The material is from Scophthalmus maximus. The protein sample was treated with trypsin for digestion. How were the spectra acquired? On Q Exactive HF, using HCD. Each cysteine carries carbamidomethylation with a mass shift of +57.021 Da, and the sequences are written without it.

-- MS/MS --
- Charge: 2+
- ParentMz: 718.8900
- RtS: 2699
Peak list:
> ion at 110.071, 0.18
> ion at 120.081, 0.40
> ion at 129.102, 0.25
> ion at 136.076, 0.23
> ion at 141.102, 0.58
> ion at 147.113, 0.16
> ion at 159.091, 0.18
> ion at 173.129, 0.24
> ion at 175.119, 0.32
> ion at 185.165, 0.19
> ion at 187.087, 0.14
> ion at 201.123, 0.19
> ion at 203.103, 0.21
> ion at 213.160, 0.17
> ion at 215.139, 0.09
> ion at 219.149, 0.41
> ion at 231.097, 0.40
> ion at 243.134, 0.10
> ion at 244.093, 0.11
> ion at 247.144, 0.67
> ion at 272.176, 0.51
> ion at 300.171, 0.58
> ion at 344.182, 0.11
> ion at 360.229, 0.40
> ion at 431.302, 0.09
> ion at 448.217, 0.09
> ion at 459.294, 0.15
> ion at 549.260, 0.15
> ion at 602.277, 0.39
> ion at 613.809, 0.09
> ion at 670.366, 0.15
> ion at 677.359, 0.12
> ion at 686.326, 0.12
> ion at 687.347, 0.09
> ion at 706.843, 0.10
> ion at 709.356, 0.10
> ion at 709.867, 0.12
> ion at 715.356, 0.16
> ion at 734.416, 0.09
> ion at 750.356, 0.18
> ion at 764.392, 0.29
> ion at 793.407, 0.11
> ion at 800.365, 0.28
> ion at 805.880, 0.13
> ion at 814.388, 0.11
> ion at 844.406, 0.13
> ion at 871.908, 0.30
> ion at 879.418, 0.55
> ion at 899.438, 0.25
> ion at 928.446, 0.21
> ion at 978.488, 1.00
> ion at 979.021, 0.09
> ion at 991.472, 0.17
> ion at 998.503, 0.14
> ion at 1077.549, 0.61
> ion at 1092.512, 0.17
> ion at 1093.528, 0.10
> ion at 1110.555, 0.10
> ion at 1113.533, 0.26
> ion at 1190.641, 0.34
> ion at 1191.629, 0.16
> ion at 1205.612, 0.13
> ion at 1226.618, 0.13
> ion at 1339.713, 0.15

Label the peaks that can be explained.
m/z 120.081: immonium F
m/z 175.119: y(1)
m/z 219.149: a(2)
m/z 247.144: b(2)
m/z 360.229: b(3)
m/z 431.302: a(4)
m/z 459.294: b(4)
m/z 677.359: y(6)
m/z 764.392: y(7)
m/z 879.418: y(8)
m/z 978.488: y(9)
m/z 1077.549: y(10)
m/z 1190.641: y(11)

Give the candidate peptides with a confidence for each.
FVIVVDSSNTSLR, probability 99%
Likely co-fragmented peptide: LWIDQSGEIDVVNHTTGDR, charge 3, m/z 719.02; its peaks: b(2) 300.171, y(4) 448.217, y(5) 549.260, y(6) 686.326, y(7) 800.365, y(8) 899.438, y(9) 998.503, y(10) 1113.533, y(11) 1226.618